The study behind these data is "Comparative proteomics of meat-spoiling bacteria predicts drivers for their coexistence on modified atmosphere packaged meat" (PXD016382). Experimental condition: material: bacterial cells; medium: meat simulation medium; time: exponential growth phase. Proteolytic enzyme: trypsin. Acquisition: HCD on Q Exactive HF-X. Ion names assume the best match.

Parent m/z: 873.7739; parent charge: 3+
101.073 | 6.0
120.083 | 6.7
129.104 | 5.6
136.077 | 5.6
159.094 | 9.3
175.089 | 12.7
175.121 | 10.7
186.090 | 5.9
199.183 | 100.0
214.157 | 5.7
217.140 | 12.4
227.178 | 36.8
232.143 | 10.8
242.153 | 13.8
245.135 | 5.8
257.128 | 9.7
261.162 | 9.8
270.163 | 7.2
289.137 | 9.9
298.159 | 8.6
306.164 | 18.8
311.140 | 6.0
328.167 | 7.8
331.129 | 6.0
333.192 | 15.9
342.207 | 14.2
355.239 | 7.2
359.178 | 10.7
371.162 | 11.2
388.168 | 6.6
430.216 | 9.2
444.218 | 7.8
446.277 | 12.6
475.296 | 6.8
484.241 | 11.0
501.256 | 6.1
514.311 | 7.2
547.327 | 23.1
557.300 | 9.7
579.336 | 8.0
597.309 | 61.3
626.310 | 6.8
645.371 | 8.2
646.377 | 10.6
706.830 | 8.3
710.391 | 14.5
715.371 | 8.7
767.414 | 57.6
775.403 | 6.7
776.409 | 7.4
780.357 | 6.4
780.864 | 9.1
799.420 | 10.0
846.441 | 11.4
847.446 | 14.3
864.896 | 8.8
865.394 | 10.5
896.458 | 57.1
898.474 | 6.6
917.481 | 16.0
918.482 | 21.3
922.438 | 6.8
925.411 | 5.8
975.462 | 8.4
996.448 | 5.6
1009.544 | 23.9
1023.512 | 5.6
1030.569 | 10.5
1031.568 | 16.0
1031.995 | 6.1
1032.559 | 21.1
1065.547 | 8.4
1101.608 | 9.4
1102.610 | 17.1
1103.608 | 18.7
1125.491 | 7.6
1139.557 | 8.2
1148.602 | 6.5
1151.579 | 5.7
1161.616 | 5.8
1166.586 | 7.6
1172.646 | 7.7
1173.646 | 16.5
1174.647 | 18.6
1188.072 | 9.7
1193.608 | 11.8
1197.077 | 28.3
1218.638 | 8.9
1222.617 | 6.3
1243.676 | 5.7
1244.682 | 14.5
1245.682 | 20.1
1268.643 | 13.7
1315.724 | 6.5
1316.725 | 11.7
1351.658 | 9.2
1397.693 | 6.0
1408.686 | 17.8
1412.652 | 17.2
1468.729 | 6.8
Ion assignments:
- 175.121: y1
- 232.143: y2
- 333.192: y3
- 446.277: y4
- 547.327: y5
- 710.391: y6
- 767.414: y7
- 896.458: y8
- 1009.544: y9
- 1268.643: y11
- 1397.693: y12
- 1468.729: y13
- 975.462: y17(2+)
- 1139.557: y20(2+)
- 1197.077: y21(2+)
- 227.178: b2
- 342.207: b3
- 557.300: b5
- 1023.512: b9
- 1151.579: b10
- 1222.617: b11
- 1351.658: b12
- 1408.686: b13
- 1193.608: y10-H2O
- 597.309: y10-H2O(2+)
- 626.310: y11-NH3(2+)
- 1188.072: y21-H2O(2+)
- 199.183: a2
- 214.157: int(QL-CO)
- 242.153: int(QL)
- 331.129: int(DSQ)
- 444.218: int(IDSQ)
- 101.073: imm Q
- 136.077: imm Y
- 159.094: imm W
Peptide matches: {"IIDSQLSEHQAEGW[Oxidation]LEGYTLTGR": "high, 90%"}
PTMs: oxidation on W14
Chemical formula: C114H175N31O40
Theoretical neutral mass: 2618.2613 Da
Error: +14.7 ppm
Share of listed intensity explained: 50%
Bonds covered: 18 of 22
Precursor neutral mass: 2618.300 Da